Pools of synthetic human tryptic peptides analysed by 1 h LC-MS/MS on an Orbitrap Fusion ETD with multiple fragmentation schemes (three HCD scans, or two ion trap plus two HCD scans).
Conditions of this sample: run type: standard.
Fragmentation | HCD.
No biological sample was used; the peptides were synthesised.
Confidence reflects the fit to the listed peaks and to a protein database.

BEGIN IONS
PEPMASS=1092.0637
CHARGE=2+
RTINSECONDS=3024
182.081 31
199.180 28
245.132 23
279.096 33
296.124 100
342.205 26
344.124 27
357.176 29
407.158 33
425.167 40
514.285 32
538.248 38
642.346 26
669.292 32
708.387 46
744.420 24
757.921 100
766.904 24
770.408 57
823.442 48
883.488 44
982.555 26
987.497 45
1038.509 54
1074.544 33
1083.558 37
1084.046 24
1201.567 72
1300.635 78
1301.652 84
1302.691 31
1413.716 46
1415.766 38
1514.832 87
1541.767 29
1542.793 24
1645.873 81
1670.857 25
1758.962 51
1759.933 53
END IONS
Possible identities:
- LLDTAQQIVYRNVMLENY (99%)
Mods: none | Mass error: +1.7 ppm | Observed mass: 2182.113 Da | Order not shown by the fragments: L1-D3, T4-A5, R11-N12
Peak labels:
ion	m/z
y1	182.081
a2	199.180
internal ML	245.132
y2-NH3	279.096
y2	296.124
b3	342.205
internal LEN	357.176
y3-H2O	407.158
y3	425.167
b5	514.285
y4	538.248
b6	642.346
y5	669.292
b12^2	708.387
b13^2	757.921
b7	770.408
b14^2	823.442
b8	883.488
b9	982.555
y8	1038.509
p-NH3^2	1083.558
y9	1201.567
y10	1300.635
y11	1413.716
b12	1415.766
b13	1514.832
y12	1541.767
b14	1645.873
b15	1758.962